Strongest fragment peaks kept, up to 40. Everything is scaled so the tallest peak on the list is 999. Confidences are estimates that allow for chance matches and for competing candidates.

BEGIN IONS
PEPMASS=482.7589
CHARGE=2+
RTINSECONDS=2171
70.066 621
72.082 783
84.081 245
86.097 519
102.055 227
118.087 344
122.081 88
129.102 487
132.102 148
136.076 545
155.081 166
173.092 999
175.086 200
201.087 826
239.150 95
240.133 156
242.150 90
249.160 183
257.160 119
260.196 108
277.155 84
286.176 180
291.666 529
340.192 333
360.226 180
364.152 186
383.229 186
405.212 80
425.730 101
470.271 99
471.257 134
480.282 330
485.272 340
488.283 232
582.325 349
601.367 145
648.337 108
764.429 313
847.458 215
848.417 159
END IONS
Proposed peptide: AEYIQKNV [high, 99%]
Monoisotopic mass: 963.5025 Da
Mass error: +0.7 ppm
Intensity explained: 56%
Bond coverage: 5 of 7
From protein: Proteasome subunit beta type-2 (PSMB2, P49721)
Protein positions: 57-64
Measured neutral mass: 963.503 Da
Order not shown by the fragments: A1-E2, K6-N7
Peak labels:
72.08,immonium V
84.08,immonium K-NH3
86.10,immonium L/I
102.06,immonium E
118.09,y1
136.08,immonium Y
173.09,a2
201.09,b2
242.15,int IQ
249.16,int YI-CO
257.16,int QK
277.16,int YI
360.23,y3
364.15,b3
405.21,int YIQ
470.27,y4-H2O
471.26,y4-NH3
488.28,y4
601.37,y5
764.43,y6
Probable second peptide in the scan: KEQVPPPAV (2+), giving y3 286.18, y4 383.23, y5 480.28, b4 485.27, b5 582.33

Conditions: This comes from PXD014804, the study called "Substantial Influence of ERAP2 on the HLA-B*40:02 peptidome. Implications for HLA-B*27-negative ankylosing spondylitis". Species sampled: Homo sapiens. Recorded for this sample: strain: HMy2.C1R transfected with HLA-B*40:02; material: B lymphoblastoid cells; extract: HLA class I-bound peptides (W6/32 immunoaffinity, acid elution). Enzyme field: none; sample not digested. How were the spectra acquired? On Q Exactive, using HCD.